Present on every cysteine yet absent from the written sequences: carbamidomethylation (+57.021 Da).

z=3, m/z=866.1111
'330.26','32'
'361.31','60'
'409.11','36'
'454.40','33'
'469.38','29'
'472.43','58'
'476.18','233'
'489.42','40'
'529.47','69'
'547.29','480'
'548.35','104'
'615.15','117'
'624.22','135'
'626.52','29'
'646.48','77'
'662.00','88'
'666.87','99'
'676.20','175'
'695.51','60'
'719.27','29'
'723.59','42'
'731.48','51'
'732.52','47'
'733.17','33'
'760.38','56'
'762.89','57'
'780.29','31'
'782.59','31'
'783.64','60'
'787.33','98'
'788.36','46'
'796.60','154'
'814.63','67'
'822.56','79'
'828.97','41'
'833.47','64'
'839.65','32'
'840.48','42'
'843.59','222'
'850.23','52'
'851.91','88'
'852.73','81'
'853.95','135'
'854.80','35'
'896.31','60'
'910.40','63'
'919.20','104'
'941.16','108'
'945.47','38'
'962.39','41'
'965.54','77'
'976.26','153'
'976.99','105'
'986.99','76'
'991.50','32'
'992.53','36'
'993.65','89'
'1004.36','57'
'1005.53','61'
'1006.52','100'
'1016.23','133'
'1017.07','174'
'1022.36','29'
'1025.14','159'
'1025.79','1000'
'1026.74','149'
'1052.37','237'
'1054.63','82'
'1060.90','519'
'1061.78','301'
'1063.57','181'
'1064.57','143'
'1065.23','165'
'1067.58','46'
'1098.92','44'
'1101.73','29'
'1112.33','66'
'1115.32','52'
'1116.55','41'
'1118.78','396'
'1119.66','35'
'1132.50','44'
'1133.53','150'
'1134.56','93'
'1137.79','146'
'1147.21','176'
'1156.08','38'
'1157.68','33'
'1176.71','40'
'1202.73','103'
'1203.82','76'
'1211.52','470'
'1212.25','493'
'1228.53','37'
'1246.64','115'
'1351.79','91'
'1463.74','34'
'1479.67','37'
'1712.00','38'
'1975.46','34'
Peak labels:
361.31: y3
476.18: y4
547.29: y5
646.48: y6
760.38: y7
1004.36: y9
1133.53: y10
1246.64: y11
624.22: y11(2+)
1156.08: y21(2+)
472.43: b5
1137.79: b11
626.52: b12(2+)
676.20: b13(2+)
1463.74: b14
919.20: b17(2+)
976.26: b18(2+)
1025.79: b19(2+)
1060.90: b20(2+)
1118.78: b21(2+)
1211.52: b23(2+)
1228.53: y11-18
666.87: b13-18(2+)
1052.37: b20-18(2+)
1202.73: b23-18(2+)
1147.21: b22(2+) or y21-18(2+)
548.35: y5+i
1134.56: y10+i
Matches:
#1 DGLSVPLKLVDNVLQ(+0.98)EDNVADGER	90%
Calculated mass: 2595.3028 Da
Share of listed intensity explained: 48%
Bonds covered: 13 of 23
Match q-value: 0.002
Protein: Ricin B lectin domain-containing protein (M408DRAFT_328562, A0A0C2XL12)
Location: 59-82
Measured neutral mass: 2595.311 Da

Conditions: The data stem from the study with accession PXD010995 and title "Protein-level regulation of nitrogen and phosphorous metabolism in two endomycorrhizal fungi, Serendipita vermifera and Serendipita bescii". The biological material was derived from Serendipita vermifera MAFF 305830. Conditions of this sample: method: 2D LC-MS/MS, LTQ Orbitrap. The digest was prepared with trypsin. MS2 resolution: low (0.5 m/z tolerance).